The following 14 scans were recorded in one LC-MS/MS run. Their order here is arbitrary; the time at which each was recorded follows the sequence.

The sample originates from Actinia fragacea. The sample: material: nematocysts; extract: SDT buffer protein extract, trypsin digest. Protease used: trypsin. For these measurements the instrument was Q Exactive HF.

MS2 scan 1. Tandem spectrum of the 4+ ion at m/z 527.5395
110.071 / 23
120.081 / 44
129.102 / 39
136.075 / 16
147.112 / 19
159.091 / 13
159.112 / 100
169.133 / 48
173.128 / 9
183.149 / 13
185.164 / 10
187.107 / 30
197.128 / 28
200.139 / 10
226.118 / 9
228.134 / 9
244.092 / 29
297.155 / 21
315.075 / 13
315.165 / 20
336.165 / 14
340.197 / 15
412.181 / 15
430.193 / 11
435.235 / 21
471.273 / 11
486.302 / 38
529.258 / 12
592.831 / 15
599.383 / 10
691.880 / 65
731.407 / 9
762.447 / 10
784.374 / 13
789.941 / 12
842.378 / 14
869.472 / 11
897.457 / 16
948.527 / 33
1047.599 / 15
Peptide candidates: {"SVADGVPVPTHVWYLPNKK": 0.99}
Interpreted peaks: y1 147.11 | y4 486.30 | y5 599.38 | y6 762.45 | y7 948.53 | y8 1047.60 | y9++ 592.83 | y11++ 691.88 | y13++ 789.94 | b2 187.11 | b5 430.19 | b6 529.26 | y1-H2O 129.10 | b5-H2O 412.18 | a2 159.11 | int VP-CO 169.13 | int VP 197.13 | int ADG 244.09 | int PTH 336.17 | int PNK 340.20 | int VPTH 435.24 | int PTHVWY 784.37 | Imm-H 110.07 | Imm-Y 136.08 | Imm-W 159.09
RT: 51.3 min

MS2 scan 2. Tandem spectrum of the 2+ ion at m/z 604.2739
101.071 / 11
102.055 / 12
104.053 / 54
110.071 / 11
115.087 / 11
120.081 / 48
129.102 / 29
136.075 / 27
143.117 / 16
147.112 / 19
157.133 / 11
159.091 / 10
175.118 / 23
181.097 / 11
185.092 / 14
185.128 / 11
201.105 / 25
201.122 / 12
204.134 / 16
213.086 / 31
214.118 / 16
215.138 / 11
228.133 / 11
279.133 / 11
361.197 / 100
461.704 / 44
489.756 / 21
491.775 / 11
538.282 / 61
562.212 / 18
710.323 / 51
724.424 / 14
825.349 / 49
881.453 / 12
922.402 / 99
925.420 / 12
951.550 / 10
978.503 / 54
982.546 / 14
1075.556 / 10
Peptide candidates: {"GDIPDSFDWR": 0.99}
Interpreted peaks: y1 175.12 | y2 361.20 | y5 710.32 | y6 825.35 | y7 922.40 | y7++ 461.70 | int PD-CO 185.09 | int PD 213.09 | int PDSFD 562.21 | Imm-F 120.08 | Imm-W 159.09
RT: 57.2 min

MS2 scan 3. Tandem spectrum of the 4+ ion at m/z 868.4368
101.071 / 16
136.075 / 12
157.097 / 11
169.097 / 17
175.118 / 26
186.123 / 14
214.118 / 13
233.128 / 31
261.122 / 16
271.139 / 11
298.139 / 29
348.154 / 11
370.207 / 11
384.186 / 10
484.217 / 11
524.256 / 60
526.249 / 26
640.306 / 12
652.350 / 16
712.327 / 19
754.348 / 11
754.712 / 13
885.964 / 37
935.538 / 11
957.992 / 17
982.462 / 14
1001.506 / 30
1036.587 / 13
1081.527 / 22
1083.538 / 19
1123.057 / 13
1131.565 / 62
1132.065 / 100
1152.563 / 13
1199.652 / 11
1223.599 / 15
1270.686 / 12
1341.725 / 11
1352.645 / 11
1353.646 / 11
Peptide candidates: {"LDPAEWGVNVQPYSGSPANFAAYTGLLKPHDR": 0.99}
Interpreted peaks: y1 175.12 | y4 524.26 | y5 652.35 | y8 935.54 | y9 1036.59 | y10 1199.65 | y11 1270.69 | y12 1341.73 | y16++ 885.96 | y18++ 957.99 | y19++ 1001.51 | y21++ 1131.57 | y21+++ 754.71 | b5 526.25 | b6 712.33 | b9 982.46 | b10 1081.53 | y21-NH3++ 1123.06 | int GV 157.10 | int PA 169.10 | int VN-CO 186.12 | int VN 214.12 | int PY-CO 233.13 | int PY 261.12 | int GVN 271.14 | int PAE 298.14 | int PYS 348.15 | int GVNV 370.21 | int PAEW 484.22 | int PAEWGV 640.31 | Imm-Q 101.07 | Imm-Y 136.08 | y21++ 13C 1132.07
RT: 74.3 min

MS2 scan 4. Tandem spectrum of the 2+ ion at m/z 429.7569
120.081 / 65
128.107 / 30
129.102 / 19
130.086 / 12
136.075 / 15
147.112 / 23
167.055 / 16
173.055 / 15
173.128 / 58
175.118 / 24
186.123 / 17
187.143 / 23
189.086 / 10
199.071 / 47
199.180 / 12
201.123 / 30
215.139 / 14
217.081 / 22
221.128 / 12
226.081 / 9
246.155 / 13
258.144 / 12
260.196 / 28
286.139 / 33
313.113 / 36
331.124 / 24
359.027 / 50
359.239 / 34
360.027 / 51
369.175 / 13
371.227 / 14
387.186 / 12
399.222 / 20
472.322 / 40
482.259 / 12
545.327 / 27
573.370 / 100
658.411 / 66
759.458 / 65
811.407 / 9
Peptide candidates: {"DGLTLLAR": 0.99}
Interpreted peaks: y1 175.12 | y2 246.16 | y3 359.24 | y4 472.32 | y5 573.37 | b2 173.06 | b3 286.14 | b4 387.19 | b4-H2O 369.18 | b5-H2O 482.26 | a3 258.14
RT: 48.4 min

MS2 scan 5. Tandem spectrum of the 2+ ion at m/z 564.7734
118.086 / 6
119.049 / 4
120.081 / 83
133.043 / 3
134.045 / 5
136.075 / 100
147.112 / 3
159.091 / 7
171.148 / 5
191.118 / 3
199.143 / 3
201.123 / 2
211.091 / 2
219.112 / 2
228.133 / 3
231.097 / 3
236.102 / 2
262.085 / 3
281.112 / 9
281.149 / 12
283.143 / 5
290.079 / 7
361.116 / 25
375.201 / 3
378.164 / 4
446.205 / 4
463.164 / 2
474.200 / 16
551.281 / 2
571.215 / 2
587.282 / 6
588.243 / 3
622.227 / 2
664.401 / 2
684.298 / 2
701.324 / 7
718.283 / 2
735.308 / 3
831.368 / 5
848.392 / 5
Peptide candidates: {"C[Carbamidomethyl]EAILNFYV": 0.99}
Interpreted peaks: y1 118.09 | y2 281.15 | b2 290.08 | b3 361.12 | b4 474.20 | b5 587.28 | b6 701.32 | b7 848.39 | b6-NH3 684.30 | b7-NH3 831.37 | a1 133.04 | a2 262.09 | a4 446.21 | int LN 228.13 | int LNF 375.20 | Imm-F 120.08 | Imm-Y 136.08
RT: 76.0 min

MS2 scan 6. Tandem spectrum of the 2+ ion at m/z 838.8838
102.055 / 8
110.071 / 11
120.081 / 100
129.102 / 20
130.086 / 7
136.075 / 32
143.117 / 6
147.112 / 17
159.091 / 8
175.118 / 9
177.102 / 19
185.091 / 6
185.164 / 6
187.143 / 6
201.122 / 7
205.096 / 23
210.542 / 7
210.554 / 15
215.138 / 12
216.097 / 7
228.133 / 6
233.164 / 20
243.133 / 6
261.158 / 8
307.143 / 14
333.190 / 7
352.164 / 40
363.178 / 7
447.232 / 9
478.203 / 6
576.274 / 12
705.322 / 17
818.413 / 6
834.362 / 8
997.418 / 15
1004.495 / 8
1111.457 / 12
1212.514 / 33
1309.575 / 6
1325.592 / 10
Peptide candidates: {"GFFITNYEEENWK": 0.99}
Interpreted peaks: y1 147.11 | y2 333.19 | y3 447.23 | y4 576.27 | y5 705.32 | y6 834.36 | y7 997.42 | y8 1111.46 | y9 1212.51 | y10 1325.59 | b2 205.10 | b3 352.16 | y1-H2O 129.10 | y1-NH3 130.09 | a2 177.10 | int IT-CO 187.14 | int IT 215.14 | int TN 216.10 | int FI-CO 233.16 | int FI 261.16 | Imm-E 102.06 | Imm-F 120.08 | Imm-Y 136.08 | Imm-W 159.09
RT: 65.6 min

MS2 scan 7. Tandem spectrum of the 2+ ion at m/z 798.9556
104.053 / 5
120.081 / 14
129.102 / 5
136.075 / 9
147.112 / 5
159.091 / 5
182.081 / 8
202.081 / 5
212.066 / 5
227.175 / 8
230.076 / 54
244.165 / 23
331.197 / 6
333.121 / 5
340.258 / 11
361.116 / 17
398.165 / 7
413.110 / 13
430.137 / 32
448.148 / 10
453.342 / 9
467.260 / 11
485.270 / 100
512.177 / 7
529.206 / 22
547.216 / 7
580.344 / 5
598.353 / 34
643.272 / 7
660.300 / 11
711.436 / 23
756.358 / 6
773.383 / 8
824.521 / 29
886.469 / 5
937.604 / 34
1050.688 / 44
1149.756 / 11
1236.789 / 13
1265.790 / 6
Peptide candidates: {"DNMSVIILLLPGSPK": 0.99}
Interpreted peaks: y1 147.11 | y2 244.17 | y3 331.20 | y5 485.27 | y6 598.35 | y7 711.44 | y8 824.52 | y9 937.60 | y10 1050.69 | y11 1149.76 | y12 1236.79 | b2 230.08 | b3 361.12 | b4 448.15 | b5 547.22 | b6 660.30 | b7 773.38 | b8 886.47 | y1-H2O 129.10 | y5-H2O 467.26 | y6-H2O 580.34 | b2-H2O 212.07 | b4-H2O 430.14 | b5-H2O 529.21 | b6-NH3 643.27 | b7-NH3 756.36 | a2 202.08 | a3 333.12 | int II 227.18 | int IIL 340.26 | int IILL 453.34 | Imm-M 104.05
RT: 76.7 min

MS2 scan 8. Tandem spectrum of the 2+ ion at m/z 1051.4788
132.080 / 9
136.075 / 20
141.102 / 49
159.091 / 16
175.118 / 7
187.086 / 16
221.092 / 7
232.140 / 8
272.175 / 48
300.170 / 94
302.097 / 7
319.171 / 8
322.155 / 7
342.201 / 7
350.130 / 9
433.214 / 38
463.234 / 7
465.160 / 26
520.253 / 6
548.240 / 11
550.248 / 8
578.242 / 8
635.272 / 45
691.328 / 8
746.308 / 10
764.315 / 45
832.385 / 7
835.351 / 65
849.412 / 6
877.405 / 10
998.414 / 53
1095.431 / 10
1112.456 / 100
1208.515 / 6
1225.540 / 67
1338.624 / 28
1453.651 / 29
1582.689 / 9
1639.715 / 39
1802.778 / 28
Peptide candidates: {"LWYGEDLLNYAESDNSGR": 0.99}
Interpreted peaks: y1 175.12 | y2 232.14 | y3 319.17 | y4 433.21 | y5 548.24 | y6 635.27 | y8 835.35 | y9 998.41 | y10 1112.46 | y11 1225.54 | y13 1453.65 | y14 1582.69 | y15 1639.72 | y16 1802.78 | b2 300.17 | b3 463.23 | b4 520.25 | b6 764.32 | b7 877.41 | b11 1338.62 | y10-NH3 1095.43 | y11-NH3 1208.52 | b6-H2O 746.31 | a2 272.18 | a7 849.41 | int YG 221.09 | int GED 302.10 | int DLL 342.20 | int YGED 465.16 | Imm-Y 136.08 | Imm-W 159.09
RT: 74.1 min

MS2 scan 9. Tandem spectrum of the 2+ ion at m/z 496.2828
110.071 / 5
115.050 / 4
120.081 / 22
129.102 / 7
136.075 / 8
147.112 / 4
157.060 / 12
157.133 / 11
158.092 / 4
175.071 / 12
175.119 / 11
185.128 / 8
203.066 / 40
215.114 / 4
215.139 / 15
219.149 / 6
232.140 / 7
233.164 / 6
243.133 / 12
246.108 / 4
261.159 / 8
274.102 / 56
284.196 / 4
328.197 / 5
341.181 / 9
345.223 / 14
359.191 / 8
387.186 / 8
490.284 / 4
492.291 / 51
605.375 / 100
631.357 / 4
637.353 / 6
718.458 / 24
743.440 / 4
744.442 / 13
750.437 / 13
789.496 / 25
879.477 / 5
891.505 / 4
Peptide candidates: {"SDAILFLGR": 0.99}
Interpreted peaks: y1 175.12 | y2 232.14 | y3 345.22 | y4 492.29 | y5 605.38 | y6 718.46 | y7 789.50 | b2 203.07 | b3 274.10 | b4 387.19 | y1-NH3 158.09 | y2-NH3 215.11 | y3-NH3 328.20 | a2 175.07 | a3 246.11 | a4 359.19 | int AI-CO 157.13 | int AI 185.13 | int LF-CO 233.16 | int LF 261.16 | Imm-F 120.08
RT: 57.9 min

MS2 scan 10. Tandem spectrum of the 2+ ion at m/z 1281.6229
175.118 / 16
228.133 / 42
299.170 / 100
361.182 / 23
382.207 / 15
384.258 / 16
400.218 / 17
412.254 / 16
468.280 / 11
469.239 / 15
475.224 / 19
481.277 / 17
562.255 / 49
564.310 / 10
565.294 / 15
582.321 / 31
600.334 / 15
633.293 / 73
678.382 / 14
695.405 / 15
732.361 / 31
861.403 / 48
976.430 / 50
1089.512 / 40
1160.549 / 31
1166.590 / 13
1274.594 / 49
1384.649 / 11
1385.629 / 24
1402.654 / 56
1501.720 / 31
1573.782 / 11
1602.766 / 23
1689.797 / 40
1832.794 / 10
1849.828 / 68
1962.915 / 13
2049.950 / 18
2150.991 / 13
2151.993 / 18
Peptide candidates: {"LNAITSIC[Carbamidomethyl]STVQNALDEVASNGER": 0.99}
Interpreted peaks: y1 175.12 | y3 361.18 | y4 475.22 | y5 562.26 | y6 633.29 | y7 732.36 | y8 861.40 | y9 976.43 | y10 1089.51 | y11 1160.55 | y12 1274.59 | y13 1402.65 | y14 1501.72 | y15 1602.77 | y16 1689.80 | y17 1849.83 | y18 1962.92 | y19 2049.95 | y20 2150.99 | b2 228.13 | b3 299.17 | b4 412.25 | b6 600.33 | y13-H2O 1384.65 | y13-NH3 1385.63 | y17-NH3 1832.79 | b6-H2O 582.32 | b7-H2O 695.41 | a4 384.26 | int NAIT 400.22 | y20 13C 2151.99
RT: 76.4 min

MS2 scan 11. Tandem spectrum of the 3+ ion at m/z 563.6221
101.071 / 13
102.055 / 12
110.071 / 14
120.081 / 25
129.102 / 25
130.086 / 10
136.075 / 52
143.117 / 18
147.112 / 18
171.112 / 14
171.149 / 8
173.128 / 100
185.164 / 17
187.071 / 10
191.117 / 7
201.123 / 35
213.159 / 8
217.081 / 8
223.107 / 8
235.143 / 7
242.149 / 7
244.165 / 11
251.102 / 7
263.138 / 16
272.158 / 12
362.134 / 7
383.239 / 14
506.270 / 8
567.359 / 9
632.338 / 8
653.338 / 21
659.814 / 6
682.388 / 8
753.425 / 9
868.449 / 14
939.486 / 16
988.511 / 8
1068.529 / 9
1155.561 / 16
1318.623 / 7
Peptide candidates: {"TVAVYSEADADALHVK": 0.99}
Interpreted peaks: y1 147.11 | y3 383.24 | y5 567.36 | y6 682.39 | y7 753.43 | y8 868.45 | y9 939.49 | y10 1068.53 | y11 1155.56 | y12 1318.62 | y12++ 659.81 | b2 201.12 | b3 272.16 | y1-H2O 129.10 | y1-NH3 130.09 | a2 173.13 | a3 244.17 | int VA-CO 143.12 | int VA 171.11 | int AD 187.07 | int SE 217.08 | int YS-CO 223.11 | int VY-CO 235.14 | int YS 251.10 | int VY 263.14 | Imm-E 102.06 | Imm-H 110.07 | Imm-Y 136.08
RT: 40.4 min

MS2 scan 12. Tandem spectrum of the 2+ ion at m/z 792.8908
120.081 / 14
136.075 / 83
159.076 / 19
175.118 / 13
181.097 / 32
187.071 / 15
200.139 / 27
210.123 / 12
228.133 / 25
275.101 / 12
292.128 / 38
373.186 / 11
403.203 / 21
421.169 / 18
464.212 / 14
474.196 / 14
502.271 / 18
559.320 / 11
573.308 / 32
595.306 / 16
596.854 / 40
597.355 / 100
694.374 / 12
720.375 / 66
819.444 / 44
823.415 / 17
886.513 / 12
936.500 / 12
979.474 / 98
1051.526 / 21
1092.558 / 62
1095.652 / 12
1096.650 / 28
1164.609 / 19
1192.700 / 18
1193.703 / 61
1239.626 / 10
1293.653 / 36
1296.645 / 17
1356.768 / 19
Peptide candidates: {"YQELDIEVFDSVK": 0.99}
Interpreted peaks: y5 595.31 | y6 694.37 | y7 823.42 | y8 936.50 | y9 1051.53 | y10 1164.61 | y11 1293.65 | b2 292.13 | b3 421.17 | y7-H2O++ 403.20 | b2-NH3 275.10 | Imm-F 120.08 | Imm-Y 136.08
Further peaks fit a co-eluting peptide: TGEGFLC[Carbamidomethyl]VFAVNNR, 2+, precursor 792.39. Ions: b2 159.08 | y1 175.12 | y4 502.27 | y5 573.31 | y6 720.38 | y7 819.44 | y8 979.47 | y9 1092.56 | y10 1239.63 | y11 1296.65
RT: 68.5 min

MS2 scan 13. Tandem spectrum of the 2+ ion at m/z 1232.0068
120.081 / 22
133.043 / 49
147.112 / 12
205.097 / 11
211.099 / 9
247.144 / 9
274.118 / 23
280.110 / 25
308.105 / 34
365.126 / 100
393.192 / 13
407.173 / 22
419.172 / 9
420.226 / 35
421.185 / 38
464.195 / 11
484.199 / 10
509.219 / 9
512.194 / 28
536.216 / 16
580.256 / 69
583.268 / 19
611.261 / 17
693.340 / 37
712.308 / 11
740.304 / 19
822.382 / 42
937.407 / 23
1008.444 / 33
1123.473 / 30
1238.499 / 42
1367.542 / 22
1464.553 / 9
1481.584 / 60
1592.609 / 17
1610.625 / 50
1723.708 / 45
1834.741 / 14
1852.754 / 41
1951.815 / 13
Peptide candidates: {"GFC[Carbamidomethyl]FVELENEDDADELC[Carbamidomethyl]C[Carbamidomethyl]IK": 0.99}
Interpreted peaks: y1 147.11 | y3 420.23 | y4 580.26 | y5 693.34 | y6 822.38 | y7 937.41 | y8 1008.44 | y9 1123.47 | y10 1238.50 | y11 1367.54 | y12 1481.58 | y13 1610.63 | y14 1723.71 | y15 1852.75 | y16 1951.82 | b2 205.10 | b3 365.13 | b4 512.19 | b5 611.26 | b6 740.30 | y12-NH3 1464.55 | y13-H2O 1592.61 | y15-H2O 1834.74 | a4 484.20 | a5 583.27 | a6 712.31 | int FV 247.14 | int FC[Carbamidomethyl]-CO 280.11 | int FC[Carbamidomethyl] 308.11 | int C[Carbamidomethyl]FV 407.17 | int C[Carbamidomethyl]FVE 536.22 | Imm-F 120.08 | Imm-C(cam) 133.04
RT: 74.0 min

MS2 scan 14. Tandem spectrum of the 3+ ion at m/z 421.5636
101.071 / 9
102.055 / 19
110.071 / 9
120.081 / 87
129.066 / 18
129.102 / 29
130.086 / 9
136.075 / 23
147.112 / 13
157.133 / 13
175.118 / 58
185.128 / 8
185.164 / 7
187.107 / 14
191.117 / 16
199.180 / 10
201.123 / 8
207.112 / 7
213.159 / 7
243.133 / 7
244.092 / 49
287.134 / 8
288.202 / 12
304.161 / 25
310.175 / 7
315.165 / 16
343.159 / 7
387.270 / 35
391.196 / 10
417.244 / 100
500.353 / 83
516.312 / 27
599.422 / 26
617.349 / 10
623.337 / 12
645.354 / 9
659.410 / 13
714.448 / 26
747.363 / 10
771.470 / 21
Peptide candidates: {"FKDINEVIER": 0.99}
Interpreted peaks: y1 175.12 | y2 304.16 | y3 417.24 | y4 516.31 | y5 645.35 | b3 391.20 | b6 747.36 | y2-NH3 287.13 | int DIN 343.16 | Imm-E 102.06 | Imm-F 120.08
RT: 34.9 min